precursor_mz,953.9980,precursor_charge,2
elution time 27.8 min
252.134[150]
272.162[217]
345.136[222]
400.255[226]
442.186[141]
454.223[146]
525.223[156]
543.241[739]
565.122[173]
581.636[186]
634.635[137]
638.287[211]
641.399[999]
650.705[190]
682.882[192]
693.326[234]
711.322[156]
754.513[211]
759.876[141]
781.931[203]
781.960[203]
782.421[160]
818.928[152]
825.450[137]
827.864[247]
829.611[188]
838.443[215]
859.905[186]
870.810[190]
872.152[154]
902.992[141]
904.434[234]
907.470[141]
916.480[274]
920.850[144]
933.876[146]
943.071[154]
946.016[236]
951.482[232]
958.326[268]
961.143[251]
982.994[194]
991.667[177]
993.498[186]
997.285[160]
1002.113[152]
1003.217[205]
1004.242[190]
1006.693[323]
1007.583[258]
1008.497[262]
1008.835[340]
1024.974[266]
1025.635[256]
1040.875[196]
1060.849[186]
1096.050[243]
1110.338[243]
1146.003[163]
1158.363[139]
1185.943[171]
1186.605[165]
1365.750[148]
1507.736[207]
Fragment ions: 272.162 y3 +PVG; 400.255 y4 +K; 641.399 y7 +GAL; 682.882 y15 2+; 781.931 y17 2+ +PT; 825.450 y18 2+ +S; 345.136 b4; 442.186 b5 +P; 543.241 b6 +T; 711.322 b8 +PA; 1507.736 b17; 916.480 b20 2+ +KPV; 1007.583 y11-NH3; 525.223 b6-H2O; 693.326 b8-H2O; 907.470 b20-H2O 2+
Leading candidate: AGESPTPAGDAQAIGALKPVG, probable, 90%
PTMs: none
Formula: C82H135N23O29
Precursor error: +1.0 ppm
Matched intensity: 32%
Bonds covered: 9 of 20
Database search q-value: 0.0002
Source protein: Myosin light chain kinase, smooth muscle (Mylk, Q6PDN3)
Protein positions: 994-1014
Measured neutral mass: 1905.981 Da

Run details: Source organism: Mus musculus. Sample details: material: kidney; extract: endogenous peptide extract. The peptides were analyzed without enzymatic digestion. Acquisition was done on timsTOF HT.